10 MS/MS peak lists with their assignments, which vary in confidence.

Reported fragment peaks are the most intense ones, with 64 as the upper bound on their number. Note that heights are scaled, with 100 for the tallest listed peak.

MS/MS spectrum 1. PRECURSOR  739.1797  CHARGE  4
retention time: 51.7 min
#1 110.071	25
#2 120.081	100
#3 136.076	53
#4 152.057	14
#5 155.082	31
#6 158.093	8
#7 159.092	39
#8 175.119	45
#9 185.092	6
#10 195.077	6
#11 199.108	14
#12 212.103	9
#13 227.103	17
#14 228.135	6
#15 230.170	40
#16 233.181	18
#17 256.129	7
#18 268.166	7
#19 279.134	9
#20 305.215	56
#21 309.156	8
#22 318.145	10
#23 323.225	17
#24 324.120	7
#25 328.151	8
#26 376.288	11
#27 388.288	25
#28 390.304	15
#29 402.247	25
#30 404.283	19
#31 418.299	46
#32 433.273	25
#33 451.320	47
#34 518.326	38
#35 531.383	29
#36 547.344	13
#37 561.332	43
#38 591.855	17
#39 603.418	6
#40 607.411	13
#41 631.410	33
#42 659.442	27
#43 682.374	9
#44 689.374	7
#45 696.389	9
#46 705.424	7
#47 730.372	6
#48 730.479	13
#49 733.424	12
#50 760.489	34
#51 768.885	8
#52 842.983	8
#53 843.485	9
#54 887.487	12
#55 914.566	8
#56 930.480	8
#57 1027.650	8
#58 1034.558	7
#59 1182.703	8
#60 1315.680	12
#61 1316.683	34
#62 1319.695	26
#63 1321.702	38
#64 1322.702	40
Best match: [+304.2071]-IIQTPGLWESENQNK[+304.2071]GVK[+304.2071], good
Peaks accounted for:
#1 110.071	25 "none"
#2 120.081	100 "none"
#3 136.076	53 "none"
#4 152.057	14 "none"
#5 155.082	31 "none"
#6 158.093	8 "none"
#7 159.092	39 "immonium W"
#8 175.119	45 "none"
#9 185.092	6 "none"
#10 195.077	6 "none"
#11 199.108	14 "none"
#12 212.103	9 "none"
#13 227.103	17 "none"
#14 228.135	6 "none"
#15 230.170	40 "none"
#16 233.181	18 "none"
#17 256.129	7 "int TPG"
#18 268.166	7 "int PGL"
#19 279.134	9 "none"
#20 305.215	56 "tag ion"
#21 309.156	8 "none"
#22 318.145	10 "none"
#23 323.225	17 "none"
#24 324.120	7 "none"
#25 328.151	8 "none"
#26 376.288	11 "none"
#27 388.288	25 "none"
#28 390.304	15 "a1"
#29 402.247	25 "none"
#30 404.283	19 "none"
#31 418.299	46 "b1"
#32 433.273	25 "none"
#33 451.320	47 "y1"
#34 518.326	38 "none"
#35 531.383	29 "b2"
#36 547.344	13 "none"
#37 561.332	43 "none"
#38 591.855	17 "none"
#39 603.418	6 "none"
#40 607.411	13 "y3"
#41 631.410	33 "none"
#42 659.442	27 "b3"
#43 682.374	9 "none"
#44 689.374	7 "none"
#45 696.389	9 "none"
#46 705.424	7 "none"
#47 730.372	6 "none"
#48 730.479	13 "none"
#49 733.424	12 "none"
#50 760.489	34 "b4"
#51 768.885	8 "none"
#52 842.983	8 "none"
#53 843.485	9 "none"
#54 887.487	12 "none"
#55 914.566	8 "b6"
#56 930.480	8 "none"
#57 1027.650	8 "b7"
#58 1034.558	7 "none"
#59 1182.703	8 "none"
#60 1315.680	12 "none"
#61 1316.683	34 "none"
#62 1319.695	26 "none"
#63 1321.702	38 "none"
#64 1322.702	40 "none"

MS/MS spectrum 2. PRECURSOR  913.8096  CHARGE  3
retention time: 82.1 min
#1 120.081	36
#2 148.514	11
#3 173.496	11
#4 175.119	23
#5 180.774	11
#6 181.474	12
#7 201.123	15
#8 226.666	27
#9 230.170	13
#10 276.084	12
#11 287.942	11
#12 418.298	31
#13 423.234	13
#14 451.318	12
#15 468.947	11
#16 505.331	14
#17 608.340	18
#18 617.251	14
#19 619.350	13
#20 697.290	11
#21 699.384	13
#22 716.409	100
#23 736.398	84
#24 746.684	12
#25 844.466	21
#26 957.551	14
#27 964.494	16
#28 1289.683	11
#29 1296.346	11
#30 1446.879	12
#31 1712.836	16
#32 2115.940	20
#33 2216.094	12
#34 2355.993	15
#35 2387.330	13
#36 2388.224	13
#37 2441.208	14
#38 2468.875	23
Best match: [+304.2071]-LSCQPMLSLDDFQLQPPVTFR, firm
Peaks accounted for:
#1 120.081	36 "immonium F"
#2 148.514	11 "none"
#3 173.496	11 "none"
#4 175.119	23 "y1"
#5 180.774	11 "none"
#6 181.474	12 "none"
#7 201.123	15 "int LS"
#8 226.666	27 "none"
#9 230.170	13 "none"
#10 276.084	12 "none"
#11 287.942	11 "none"
#12 418.298	31 "b1"
#13 423.234	13 "y3"
#14 451.318	12 "none"
#15 468.947	11 "none"
#16 505.331	14 "b2"
#17 608.340	18 "b3"
#18 617.251	14 "none"
#19 619.350	13 "y5"
#20 697.290	11 "none"
#21 699.384	13 "y6-NH3"
#22 716.409	100 "y6"
#23 736.398	84 "b4"
#24 746.684	12 "none"
#25 844.466	21 "y7"
#26 957.551	14 "y8"
#27 964.494	16 "b6"
#28 1289.683	11 "none"
#29 1296.346	11 "none"
#30 1446.879	12 "none"
#31 1712.836	16 "none"
#32 2115.940	20 "none"
#33 2216.094	12 "none"
#34 2355.993	15 "none"
#35 2387.330	13 "none"
#36 2388.224	13 "none"
#37 2441.208	14 "none"
#38 2468.875	23 "none"

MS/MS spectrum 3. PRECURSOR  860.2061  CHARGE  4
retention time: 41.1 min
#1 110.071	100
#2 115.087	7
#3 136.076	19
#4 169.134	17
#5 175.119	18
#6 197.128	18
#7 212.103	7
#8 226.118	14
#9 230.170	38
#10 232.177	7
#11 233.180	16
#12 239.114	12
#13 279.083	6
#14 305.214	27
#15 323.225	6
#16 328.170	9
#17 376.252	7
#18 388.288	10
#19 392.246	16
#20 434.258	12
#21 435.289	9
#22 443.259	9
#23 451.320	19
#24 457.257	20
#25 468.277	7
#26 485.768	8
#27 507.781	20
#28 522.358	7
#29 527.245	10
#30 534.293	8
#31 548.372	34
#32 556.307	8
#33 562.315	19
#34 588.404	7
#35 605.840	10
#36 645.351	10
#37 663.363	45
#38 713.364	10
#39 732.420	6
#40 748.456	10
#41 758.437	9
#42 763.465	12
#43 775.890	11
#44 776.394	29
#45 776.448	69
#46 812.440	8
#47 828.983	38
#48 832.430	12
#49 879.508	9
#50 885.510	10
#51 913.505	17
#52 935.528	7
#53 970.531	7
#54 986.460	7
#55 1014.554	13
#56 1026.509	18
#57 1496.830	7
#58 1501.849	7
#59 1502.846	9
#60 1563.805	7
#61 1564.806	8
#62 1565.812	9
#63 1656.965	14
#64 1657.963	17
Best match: [+304.2071]-EQTLHTPVM[+15.9949]MQTPQLTSTIM[+15.9949]REPK[+304.2071], speculative; or [+304.2071]-EQTLHTPVMM[+15.9949]QTPQLTSTIM[+15.9949]REPK[+304.2071], speculative; or [+304.2071]-EQTLHTPVM[+15.9949]M[+15.9949]QTPQLTSTIMREPK[+304.2071], speculative
Peaks accounted for under the best match:
#1 110.071	100 "immonium H"
#2 115.087	7 "none"
#3 136.076	19 "none"
#4 169.134	17 "int PV-CO"
#5 175.119	18 "none"
#6 197.128	18 "int PV"
#7 212.103	7 "none"
#8 226.118	14 "int PQ"
#9 230.170	38 "none"
#10 232.177	7 "none"
#11 233.180	16 "none"
#12 239.114	12 "int HT"
#13 279.083	6 "int M[+15.9949]M"
#14 305.214	27 "tag ion"
#15 323.225	6 "none"
#16 328.170	9 "none"
#17 376.252	7 "none"
#18 388.288	10 "none"
#19 392.246	16 "none"
#20 434.258	12 "b1"
#21 435.289	9 "none"
#22 443.259	9 "none"
#23 451.320	19 "y1"
#24 457.257	20 "b5 2+"
#25 468.277	7 "none"
#26 485.768	8 "none"
#27 507.781	20 "b6 2+"
#28 522.358	7 "none"
#29 527.245	10 "none"
#30 534.293	8 "none"
#31 548.372	34 "y2"
#32 556.307	8 "b7 2+"
#33 562.315	19 "b2"
#34 588.404	7 "none"
#35 605.840	10 "b8 2+"
#36 645.351	10 "b3-H2O"
#37 663.363	45 "b3"
#38 713.364	10 "none"
#39 732.420	6 "none"
#40 748.456	10 "a4"
#41 758.437	9 "b4-H2O"
#42 763.465	12 "none"
#43 775.890	11 "none"
#44 776.394	29 "none"
#45 776.448	69 "b4"
#46 812.440	8 "none"
#47 828.983	38 "none"
#48 832.430	12 "none"
#49 879.508	9 "none"
#50 885.510	10 "a5"
#51 913.505	17 "b5"
#52 935.528	7 "none"
#53 970.531	7 "none"
#54 986.460	7 "none"
#55 1014.554	13 "b6"
#56 1026.509	18 "none"
#57 1496.830	7 "none"
#58 1501.849	7 "none"
#59 1502.846	9 "none"
#60 1563.805	7 "none"
#61 1564.806	8 "none"
#62 1565.812	9 "none"
#63 1656.965	14 "y12-CH4SO"
#64 1657.963	17 "y12-CH4SO isotope"

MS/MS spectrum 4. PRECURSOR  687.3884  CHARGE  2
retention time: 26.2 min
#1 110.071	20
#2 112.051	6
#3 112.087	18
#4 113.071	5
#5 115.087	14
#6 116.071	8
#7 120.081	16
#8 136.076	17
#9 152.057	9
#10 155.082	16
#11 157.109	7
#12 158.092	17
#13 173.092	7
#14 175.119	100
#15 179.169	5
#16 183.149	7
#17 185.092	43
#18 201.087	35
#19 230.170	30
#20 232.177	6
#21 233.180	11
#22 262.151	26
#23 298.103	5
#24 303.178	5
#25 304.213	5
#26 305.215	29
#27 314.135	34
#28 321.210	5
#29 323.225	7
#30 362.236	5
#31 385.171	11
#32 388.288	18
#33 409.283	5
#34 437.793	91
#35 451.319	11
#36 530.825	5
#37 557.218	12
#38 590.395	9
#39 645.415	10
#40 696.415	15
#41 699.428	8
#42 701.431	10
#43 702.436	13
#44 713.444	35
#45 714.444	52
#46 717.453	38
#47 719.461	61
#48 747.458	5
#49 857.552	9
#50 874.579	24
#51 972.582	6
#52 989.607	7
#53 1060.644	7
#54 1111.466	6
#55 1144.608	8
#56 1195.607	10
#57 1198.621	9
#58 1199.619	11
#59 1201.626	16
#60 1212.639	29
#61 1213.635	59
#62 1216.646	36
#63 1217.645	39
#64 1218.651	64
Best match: [+42.0106]-AAEADGPLK[+304.2071]R, firm
Peaks accounted for:
#1 110.071	20 "none"
#2 112.051	6 "none"
#3 112.087	18 "immonium R-NH3"
#4 113.071	5 "none"
#5 115.087	14 "none"
#6 116.071	8 "none"
#7 120.081	16 "none"
#8 136.076	17 "none"
#9 152.057	9 "none"
#10 155.082	16 "none"
#11 157.109	7 "y1-H2O"
#12 158.092	17 "y1-NH3"
#13 173.092	7 "none"
#14 175.119	100 "y1"
#15 179.169	5 "none"
#16 183.149	7 "none"
#17 185.092	43 "b2"
#18 201.087	35 "none"
#19 230.170	30 "none"
#20 232.177	6 "none"
#21 233.180	11 "none"
#22 262.151	26 "none"
#23 298.103	5 "none"
#24 303.178	5 "none"
#25 304.213	5 "none"
#26 305.215	29 "tag ion"
#27 314.135	34 "b3"
#28 321.210	5 "none"
#29 323.225	7 "none"
#30 362.236	5 "none"
#31 385.171	11 "b4"
#32 388.288	18 "none"
#33 409.283	5 "none"
#34 437.793	91 "y5 2+"
#35 451.319	11 "none"
#36 530.825	5 "y7 2+"
#37 557.218	12 "b6"
#38 590.395	9 "y2-NH3"
#39 645.415	10 "none"
#40 696.415	15 "none"
#41 699.428	8 "none"
#42 701.431	10 "none"
#43 702.436	13 "none"
#44 713.444	35 "none"
#45 714.444	52 "none"
#46 717.453	38 "none"
#47 719.461	61 "none"
#48 747.458	5 "none"
#49 857.552	9 "y5-NH3"
#50 874.579	24 "y5"
#51 972.582	6 "y6-NH3"
#52 989.607	7 "y6"
#53 1060.644	7 "y7"
#54 1111.466	6 "none"
#55 1144.608	8 "none"
#56 1195.607	10 "none"
#57 1198.621	9 "none"
#58 1199.619	11 "none"
#59 1201.626	16 "none"
#60 1212.639	29 "none"
#61 1213.635	59 "none"
#62 1216.646	36 "none"
#63 1217.645	39 "none"
#64 1218.651	64 "none"

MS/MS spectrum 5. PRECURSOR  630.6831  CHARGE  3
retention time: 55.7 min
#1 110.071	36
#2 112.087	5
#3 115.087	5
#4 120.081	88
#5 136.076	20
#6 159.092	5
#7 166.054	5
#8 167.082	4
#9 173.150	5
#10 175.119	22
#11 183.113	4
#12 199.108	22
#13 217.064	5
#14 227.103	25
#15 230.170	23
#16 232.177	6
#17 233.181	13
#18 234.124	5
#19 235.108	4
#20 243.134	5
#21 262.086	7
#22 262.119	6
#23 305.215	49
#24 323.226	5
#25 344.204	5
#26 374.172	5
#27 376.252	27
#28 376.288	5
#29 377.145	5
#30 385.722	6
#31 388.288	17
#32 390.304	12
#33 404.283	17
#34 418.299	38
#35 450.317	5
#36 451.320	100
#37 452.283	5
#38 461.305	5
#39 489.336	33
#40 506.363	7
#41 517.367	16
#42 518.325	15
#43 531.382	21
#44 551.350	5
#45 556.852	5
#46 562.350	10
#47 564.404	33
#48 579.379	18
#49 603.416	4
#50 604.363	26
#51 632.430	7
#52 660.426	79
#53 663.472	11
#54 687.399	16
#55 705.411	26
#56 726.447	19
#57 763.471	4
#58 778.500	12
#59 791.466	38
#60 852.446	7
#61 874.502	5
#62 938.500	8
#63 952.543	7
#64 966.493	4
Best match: [+304.2071]-IIEMM[+15.9949]PEFQK[+304.2071], firm
Peaks accounted for:
#1 110.071	36 "none"
#2 112.087	5 "none"
#3 115.087	5 "none"
#4 120.081	88 "immonium F"
#5 136.076	20 "none"
#6 159.092	5 "none"
#7 166.054	5 "none"
#8 167.082	4 "none"
#9 173.150	5 "none"
#10 175.119	22 "none"
#11 183.113	4 "none"
#12 199.108	22 "int PE-CO"
#13 217.064	5 "none"
#14 227.103	25 "int PE"
#15 230.170	23 "none"
#16 232.177	6 "none"
#17 233.181	13 "none"
#18 234.124	5 "none"
#19 235.108	4 "none"
#20 243.134	5 "int IE"
#21 262.086	7 "none"
#22 262.119	6 "none"
#23 305.215	49 "tag ion"
#24 323.226	5 "none"
#25 344.204	5 "none"
#26 374.172	5 "int IEM"
#27 376.252	27 "none"
#28 376.288	5 "none"
#29 377.145	5 "none"
#30 385.722	6 "none"
#31 388.288	17 "none"
#32 390.304	12 "a1"
#33 404.283	17 "none"
#34 418.299	38 "b1"
#35 450.317	5 "none"
#36 451.320	100 "y1"
#37 452.283	5 "none"
#38 461.305	5 "none"
#39 489.336	33 "none"
#40 506.363	7 "none"
#41 517.367	16 "none"
#42 518.325	15 "none"
#43 531.382	21 "b2"
#44 551.350	5 "none"
#45 556.852	5 "none"
#46 562.350	10 "y2-NH3"
#47 564.404	33 "none"
#48 579.379	18 "y2"
#49 603.416	4 "none"
#50 604.363	26 "none"
#51 632.430	7 "a3"
#52 660.426	79 "b3"
#53 663.472	11 "none"
#54 687.399	16 "none"
#55 705.411	26 "none"
#56 726.447	19 "y3"
#57 763.471	4 "a4"
#58 778.500	12 "none"
#59 791.466	38 "b4"
#60 852.446	7 "none"
#61 874.502	5 "b5-CH4SO"
#62 938.500	8 "b5"
#63 952.543	7 "y5"
#64 966.493	4 "none"

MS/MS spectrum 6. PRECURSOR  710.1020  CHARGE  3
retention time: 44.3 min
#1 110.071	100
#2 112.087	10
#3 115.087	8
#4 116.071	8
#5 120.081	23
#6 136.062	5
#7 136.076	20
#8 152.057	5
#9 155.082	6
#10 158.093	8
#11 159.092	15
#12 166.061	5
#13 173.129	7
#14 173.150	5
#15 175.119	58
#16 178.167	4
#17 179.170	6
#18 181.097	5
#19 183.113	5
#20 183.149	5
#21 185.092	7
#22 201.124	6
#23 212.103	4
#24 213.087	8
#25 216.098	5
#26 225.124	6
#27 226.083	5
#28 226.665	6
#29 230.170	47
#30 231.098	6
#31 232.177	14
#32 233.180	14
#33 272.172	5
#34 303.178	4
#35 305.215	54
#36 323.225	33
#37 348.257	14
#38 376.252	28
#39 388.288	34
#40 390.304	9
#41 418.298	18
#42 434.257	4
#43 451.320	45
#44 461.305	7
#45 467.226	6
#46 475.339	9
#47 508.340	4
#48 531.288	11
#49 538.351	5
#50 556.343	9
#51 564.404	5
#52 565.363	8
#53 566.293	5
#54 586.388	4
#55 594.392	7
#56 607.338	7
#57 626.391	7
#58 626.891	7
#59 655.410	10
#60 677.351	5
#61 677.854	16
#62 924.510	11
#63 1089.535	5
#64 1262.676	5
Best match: [+304.2071]-APLK[+304.2071]SVGPDFGK[+304.2071], firm
Peaks accounted for:
#1 110.071	100 "none"
#2 112.087	10 "none"
#3 115.087	8 "none"
#4 116.071	8 "none"
#5 120.081	23 "immonium F"
#6 136.062	5 "none"
#7 136.076	20 "none"
#8 152.057	5 "none"
#9 155.082	6 "none"
#10 158.093	8 "none"
#11 159.092	15 "none"
#12 166.061	5 "none"
#13 173.129	7 "none"
#14 173.150	5 "none"
#15 175.119	58 "none"
#16 178.167	4 "none"
#17 179.170	6 "none"
#18 181.097	5 "none"
#19 183.113	5 "none"
#20 183.149	5 "none"
#21 185.092	7 "none"
#22 201.124	6 "none"
#23 212.103	4 "none"
#24 213.087	8 "none"
#25 216.098	5 "none"
#26 225.124	6 "none"
#27 226.083	5 "none"
#28 226.665	6 "none"
#29 230.170	47 "none"
#30 231.098	6 "none"
#31 232.177	14 "none"
#32 233.180	14 "none"
#33 272.172	5 "none"
#34 303.178	4 "none"
#35 305.215	54 "tag ion"
#36 323.225	33 "none"
#37 348.257	14 "a1"
#38 376.252	28 "b1"
#39 388.288	34 "none"
#40 390.304	9 "none"
#41 418.298	18 "none"
#42 434.257	4 "none"
#43 451.320	45 "y1"
#44 461.305	7 "none"
#45 467.226	6 "none"
#46 475.339	9 "none"
#47 508.340	4 "y2"
#48 531.288	11 "none"
#49 538.351	5 "none"
#50 556.343	9 "none"
#51 564.404	5 "none"
#52 565.363	8 "none"
#53 566.293	5 "none"
#54 586.388	4 "b3"
#55 594.392	7 "none"
#56 607.338	7 "none"
#57 626.391	7 "none"
#58 626.891	7 "none"
#59 655.410	10 "y3"
#60 677.351	5 "none"
#61 677.854	16 "none"
#62 924.510	11 "y6"
#63 1089.535	5 "none"
#64 1262.676	5 "none"

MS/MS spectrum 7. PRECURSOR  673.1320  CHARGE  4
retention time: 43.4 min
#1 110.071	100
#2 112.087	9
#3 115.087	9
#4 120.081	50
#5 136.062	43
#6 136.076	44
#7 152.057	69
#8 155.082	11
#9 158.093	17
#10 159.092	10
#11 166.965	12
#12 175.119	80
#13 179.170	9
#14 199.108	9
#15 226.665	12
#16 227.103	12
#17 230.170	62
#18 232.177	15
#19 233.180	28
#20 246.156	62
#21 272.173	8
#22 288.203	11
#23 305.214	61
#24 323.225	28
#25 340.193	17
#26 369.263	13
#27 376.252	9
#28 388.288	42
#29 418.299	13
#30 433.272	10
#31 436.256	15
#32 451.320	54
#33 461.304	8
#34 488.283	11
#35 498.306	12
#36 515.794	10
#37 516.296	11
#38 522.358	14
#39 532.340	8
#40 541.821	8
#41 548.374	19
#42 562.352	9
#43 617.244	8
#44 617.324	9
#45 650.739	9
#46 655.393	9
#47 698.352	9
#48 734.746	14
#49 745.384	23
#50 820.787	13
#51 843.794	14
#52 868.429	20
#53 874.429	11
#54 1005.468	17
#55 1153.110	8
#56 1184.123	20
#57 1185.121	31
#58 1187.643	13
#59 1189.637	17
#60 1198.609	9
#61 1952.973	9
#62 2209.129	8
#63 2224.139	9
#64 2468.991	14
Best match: [+304.2071]-K[+304.2071]EESLGK[+304.2071]MEQELEAR, firm
Peaks accounted for:
#1 110.071	100 "none"
#2 112.087	9 "immonium R-NH3"
#3 115.087	9 "none"
#4 120.081	50 "none"
#5 136.062	43 "none"
#6 136.076	44 "none"
#7 152.057	69 "none"
#8 155.082	11 "none"
#9 158.093	17 "y1-NH3"
#10 159.092	10 "none"
#11 166.965	12 "none"
#12 175.119	80 "y1"
#13 179.170	9 "none"
#14 199.108	9 "none"
#15 226.665	12 "none"
#16 227.103	12 "none"
#17 230.170	62 "none"
#18 232.177	15 "none"
#19 233.180	28 "none"
#20 246.156	62 "y2"
#21 272.173	8 "none"
#22 288.203	11 "none"
#23 305.214	61 "tag ion"
#24 323.225	28 "none"
#25 340.193	17 "none"
#26 369.263	13 "b1 2+"
#27 376.252	9 "none"
#28 388.288	42 "none"
#29 418.299	13 "none"
#30 433.272	10 "none"
#31 436.256	15 "none"
#32 451.320	54 "none"
#33 461.304	8 "none"
#34 488.283	11 "y4"
#35 498.306	12 "b3 2+"
#36 515.794	10 "none"
#37 516.296	11 "none"
#38 522.358	14 "none"
#39 532.340	8 "none"
#40 541.821	8 "b4 2+"
#41 548.374	19 "none"
#42 562.352	9 "b7 3+"
#43 617.244	8 "none"
#44 617.324	9 "y5"
#45 650.739	9 "none"
#46 655.393	9 "none"
#47 698.352	9 "none"
#48 734.746	14 "b11 3+"
#49 745.384	23 "y6"
#50 820.787	13 "none"
#51 843.794	14 "none"
#52 868.429	20 "none"
#53 874.429	11 "y7"
#54 1005.468	17 "y8"
#55 1153.110	8 "none"
#56 1184.123	20 "none"
#57 1185.121	31 "none"
#58 1187.643	13 "none"
#59 1189.637	17 "none"
#60 1198.609	9 "none"
#61 1952.973	9 "none"
#62 2209.129	8 "none"
#63 2224.139	9 "none"
#64 2468.991	14 "none"

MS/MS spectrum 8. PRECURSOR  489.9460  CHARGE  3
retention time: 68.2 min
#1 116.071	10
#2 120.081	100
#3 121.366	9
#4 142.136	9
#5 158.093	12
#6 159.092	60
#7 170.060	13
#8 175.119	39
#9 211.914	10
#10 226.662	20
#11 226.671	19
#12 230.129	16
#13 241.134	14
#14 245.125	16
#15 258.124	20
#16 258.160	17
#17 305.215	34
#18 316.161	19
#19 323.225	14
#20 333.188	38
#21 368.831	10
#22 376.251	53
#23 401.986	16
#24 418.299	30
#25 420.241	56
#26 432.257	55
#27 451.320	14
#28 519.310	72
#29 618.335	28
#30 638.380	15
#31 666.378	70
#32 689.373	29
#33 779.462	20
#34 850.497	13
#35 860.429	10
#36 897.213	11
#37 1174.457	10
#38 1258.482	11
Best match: [+304.2071]-DVFLAWVASR, firm
Peaks accounted for:
#1 116.071	10 "none"
#2 120.081	100 "immonium F"
#3 121.366	9 "none"
#4 142.136	9 "none"
#5 158.093	12 "y1-NH3"
#6 159.092	60 "immonium W"
#7 170.060	13 "none"
#8 175.119	39 "y1"
#9 211.914	10 "none"
#10 226.662	20 "none"
#11 226.671	19 "none"
#12 230.129	16 "int AW-CO"
#13 241.134	14 "none"
#14 245.125	16 "y2-NH3"
#15 258.124	20 "int AW"
#16 258.160	17 "none"
#17 305.215	34 "tag ion"
#18 316.161	19 "y3-NH3"
#19 323.225	14 "none"
#20 333.188	38 "y3"
#21 368.831	10 "none"
#22 376.251	53 "none"
#23 401.986	16 "none"
#24 418.299	30 "none"
#25 420.241	56 "b1"
#26 432.257	55 "y4"
#27 451.320	14 "none"
#28 519.310	72 "b2"
#29 618.335	28 "y5"
#30 638.380	15 "a3"
#31 666.378	70 "b3"
#32 689.373	29 "y6"
#33 779.462	20 "b4"
#34 850.497	13 "b5"
#35 860.429	10 "none"
#36 897.213	11 "none"
#37 1174.457	10 "none"
#38 1258.482	11 "none"

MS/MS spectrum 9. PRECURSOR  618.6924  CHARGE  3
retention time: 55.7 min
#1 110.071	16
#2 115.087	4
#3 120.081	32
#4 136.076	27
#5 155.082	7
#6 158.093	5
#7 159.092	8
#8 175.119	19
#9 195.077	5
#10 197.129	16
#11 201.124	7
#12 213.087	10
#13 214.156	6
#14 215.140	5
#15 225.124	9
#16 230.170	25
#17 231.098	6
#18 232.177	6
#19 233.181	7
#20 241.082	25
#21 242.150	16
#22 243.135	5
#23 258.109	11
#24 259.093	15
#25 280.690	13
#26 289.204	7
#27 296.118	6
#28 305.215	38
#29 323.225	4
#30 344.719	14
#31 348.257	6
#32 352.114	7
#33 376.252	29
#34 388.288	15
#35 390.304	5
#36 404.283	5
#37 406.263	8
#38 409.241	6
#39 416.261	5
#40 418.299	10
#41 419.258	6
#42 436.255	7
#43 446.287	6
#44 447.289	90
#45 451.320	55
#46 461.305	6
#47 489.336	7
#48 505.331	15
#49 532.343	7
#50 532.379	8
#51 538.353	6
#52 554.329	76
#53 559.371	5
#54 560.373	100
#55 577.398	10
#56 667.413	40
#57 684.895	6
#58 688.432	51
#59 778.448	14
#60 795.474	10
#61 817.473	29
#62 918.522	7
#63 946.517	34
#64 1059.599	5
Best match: [+304.2071]-AALQEELQLCK[+304.2071], firm
Peaks accounted for:
#1 110.071	16 "none"
#2 115.087	4 "none"
#3 120.081	32 "none"
#4 136.076	27 "none"
#5 155.082	7 "none"
#6 158.093	5 "none"
#7 159.092	8 "none"
#8 175.119	19 "none"
#9 195.077	5 "none"
#10 197.129	16 "none"
#11 201.124	7 "none"
#12 213.087	10 "none"
#13 214.156	6 "int LQ-CO"
#14 215.140	5 "int EL-CO"
#15 225.124	9 "int EL-H2O"
#16 230.170	25 "none"
#17 231.098	6 "int EE-CO"
#18 232.177	6 "none"
#19 233.181	7 "none"
#20 241.082	25 "int EE-H2O"
#21 242.150	16 "int LQ"
#22 243.135	5 "int EL"
#23 258.109	11 "int QE"
#24 259.093	15 "int EE"
#25 280.690	13 "none"
#26 289.204	7 "none"
#27 296.118	6 "none"
#28 305.215	38 "tag ion"
#29 323.225	4 "none"
#30 344.719	14 "none"
#31 348.257	6 "a1"
#32 352.114	7 "none"
#33 376.252	29 "b1"
#34 388.288	15 "none"
#35 390.304	5 "none"
#36 404.283	5 "none"
#37 406.263	8 "none"
#38 409.241	6 "none"
#39 416.261	5 "none"
#40 418.299	10 "none"
#41 419.258	6 "none"
#42 436.255	7 "none"
#43 446.287	6 "none"
#44 447.289	90 "b2"
#45 451.320	55 "y1"
#46 461.305	6 "none"
#47 489.336	7 "none"
#48 505.331	15 "none"
#49 532.343	7 "none"
#50 532.379	8 "a3"
#51 538.353	6 "none"
#52 554.329	76 "y2"
#53 559.371	5 "none"
#54 560.373	100 "b3"
#55 577.398	10 "none"
#56 667.413	40 "y3"
#57 684.895	6 "none"
#58 688.432	51 "b4"
#59 778.448	14 "y4-NH3"
#60 795.474	10 "y4"
#61 817.473	29 "b5"
#62 918.522	7 "a6"
#63 946.517	34 "b6"
#64 1059.599	5 "b7"

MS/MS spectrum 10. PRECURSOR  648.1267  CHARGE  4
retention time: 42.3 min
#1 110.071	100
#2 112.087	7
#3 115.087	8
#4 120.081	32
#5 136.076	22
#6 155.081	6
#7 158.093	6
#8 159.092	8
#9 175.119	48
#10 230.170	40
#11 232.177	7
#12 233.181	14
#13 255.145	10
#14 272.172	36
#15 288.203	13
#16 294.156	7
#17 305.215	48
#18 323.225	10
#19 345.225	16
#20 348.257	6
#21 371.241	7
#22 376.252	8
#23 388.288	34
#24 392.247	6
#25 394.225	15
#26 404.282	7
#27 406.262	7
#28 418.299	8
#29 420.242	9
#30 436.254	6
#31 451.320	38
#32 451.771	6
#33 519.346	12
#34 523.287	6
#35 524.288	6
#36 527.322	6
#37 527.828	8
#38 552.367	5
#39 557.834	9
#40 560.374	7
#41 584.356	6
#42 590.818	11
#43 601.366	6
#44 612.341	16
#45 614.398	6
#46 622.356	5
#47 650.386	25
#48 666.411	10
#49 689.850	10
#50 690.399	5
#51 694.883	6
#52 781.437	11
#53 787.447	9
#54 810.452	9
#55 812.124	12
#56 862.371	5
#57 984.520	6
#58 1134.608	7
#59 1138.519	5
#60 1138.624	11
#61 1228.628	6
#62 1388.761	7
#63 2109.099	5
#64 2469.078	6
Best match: [+304.2071]-SMVK[+304.2071]FPGGTPGRWEK[+304.2071], good
Peaks accounted for:
#1 110.071	100 "none"
#2 112.087	7 "immonium R-NH3"
#3 115.087	8 "none"
#4 120.081	32 "immonium F"
#5 136.076	22 "none"
#6 155.081	6 "none"
#7 158.093	6 "none"
#8 159.092	8 "immonium W"
#9 175.119	48 "none"
#10 230.170	40 "none"
#11 232.177	7 "none"
#12 233.181	14 "none"
#13 255.145	10 "none"
#14 272.172	36 "none"
#15 288.203	13 "none"
#16 294.156	7 "none"
#17 305.215	48 "tag ion"
#18 323.225	10 "none"
#19 345.225	16 "none"
#20 348.257	6 "none"
#21 371.241	7 "none"
#22 376.252	8 "none"
#23 388.288	34 "none"
#24 392.247	6 "b1"
#25 394.225	15 "none"
#26 404.282	7 "none"
#27 406.262	7 "none"
#28 418.299	8 "none"
#29 420.242	9 "none"
#30 436.254	6 "none"
#31 451.320	38 "y1"
#32 451.771	6 "none"
#33 519.346	12 "none"
#34 523.287	6 "b2"
#35 524.288	6 "none"
#36 527.322	6 "none"
#37 527.828	8 "b4 2+"
#38 552.367	5 "none"
#39 557.834	9 "none"
#40 560.374	7 "none"
#41 584.356	6 "none"
#42 590.818	11 "none"
#43 601.366	6 "b5 2+"
#44 612.341	16 "none"
#45 614.398	6 "none"
#46 622.356	5 "b3"
#47 650.386	25 "none"
#48 666.411	10 "none"
#49 689.850	10 "none"
#50 690.399	5 "none"
#51 694.883	6 "y10 2+"
#52 781.437	11 "none"
#53 787.447	9 "none"
#54 810.452	9 "none"
#55 812.124	12 "none"
#56 862.371	5 "none"
#57 984.520	6 "none"
#58 1134.608	7 "none"
#59 1138.519	5 "none"
#60 1138.624	11 "none"
#61 1228.628	6 "none"
#62 1388.761	7 "y10"
#63 2109.099	5 "none"
#64 2469.078	6 "none"

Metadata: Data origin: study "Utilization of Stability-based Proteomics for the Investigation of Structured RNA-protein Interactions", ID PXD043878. The sample comes from Homo sapiens. Conditions of this sample: strain: LNCaP; material: nuclear lysate. The sample was digested using trypsin. For these measurements the instrument was Orbitrap Exploris 480 and fragmentation was done by HCD.